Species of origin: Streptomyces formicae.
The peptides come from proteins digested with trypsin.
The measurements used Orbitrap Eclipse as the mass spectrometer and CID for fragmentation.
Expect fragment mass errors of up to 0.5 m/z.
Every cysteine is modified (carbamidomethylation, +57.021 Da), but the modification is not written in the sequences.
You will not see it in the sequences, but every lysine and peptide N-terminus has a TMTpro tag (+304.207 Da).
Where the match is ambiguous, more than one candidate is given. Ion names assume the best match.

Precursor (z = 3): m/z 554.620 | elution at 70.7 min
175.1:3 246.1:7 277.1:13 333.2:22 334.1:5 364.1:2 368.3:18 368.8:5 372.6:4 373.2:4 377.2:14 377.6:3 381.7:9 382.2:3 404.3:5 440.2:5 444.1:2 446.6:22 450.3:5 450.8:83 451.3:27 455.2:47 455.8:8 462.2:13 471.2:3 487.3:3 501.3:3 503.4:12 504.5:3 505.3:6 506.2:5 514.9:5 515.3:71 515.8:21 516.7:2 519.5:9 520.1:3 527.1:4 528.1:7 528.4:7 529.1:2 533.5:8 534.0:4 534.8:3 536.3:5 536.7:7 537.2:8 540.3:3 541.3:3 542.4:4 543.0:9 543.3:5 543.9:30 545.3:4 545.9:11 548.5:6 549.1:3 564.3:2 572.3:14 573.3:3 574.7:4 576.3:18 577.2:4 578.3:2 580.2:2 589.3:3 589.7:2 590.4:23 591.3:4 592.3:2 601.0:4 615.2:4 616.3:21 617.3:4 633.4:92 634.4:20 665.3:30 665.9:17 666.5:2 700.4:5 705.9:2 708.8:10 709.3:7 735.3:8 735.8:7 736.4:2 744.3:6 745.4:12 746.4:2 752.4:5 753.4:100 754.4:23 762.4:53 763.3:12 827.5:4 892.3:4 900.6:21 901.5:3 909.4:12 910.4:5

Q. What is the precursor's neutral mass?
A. The expression (m/z − 1.00728) × 3 evaluates to 1660.838 Da.

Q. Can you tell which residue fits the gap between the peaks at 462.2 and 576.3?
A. They sit 114.1 apart, and that matches asparagine (N) (residue mass 114.0).

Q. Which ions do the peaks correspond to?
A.
- 175.1: y1 +R
- 246.1: y2 +A
- 333.2: y3 +S
- 462.2: y4 +E
- 576.3: y5 +N
- 633.4: y6 +G
- 762.4: y7 +E
- 381.7: y7++
- 909.4: y8 +F
- 455.2: y8++
- 537.2: y9++ +Y
- 580.2: y10++ +S
- 404.3: b1 +V
- 503.4: b2 +V
- 590.4: b3 +S
- 753.4: b4 +Y
- 900.6: b5 +F
- 450.8: b5++
- 515.3: b6++ +E
- 543.9: b7++ +G
- 665.3: b9++ +NE
- 708.8: b10++ +S
- 616.3: y6-NH3
- 745.4: y7-NH3
- 504.5: b2 iso1
- 577.2: y5 iso1
- 591.3: b3 iso1
- 617.3: y6-NH3 iso1
- 634.4: y6 iso1
- 746.4: y7-NH3 iso1
- 754.4: b4 iso1
- 763.3: y7 iso1
- 901.5: b5 iso1
- 910.4: y8 iso1

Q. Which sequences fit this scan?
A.
  VVSYFEGNESAR (0.99)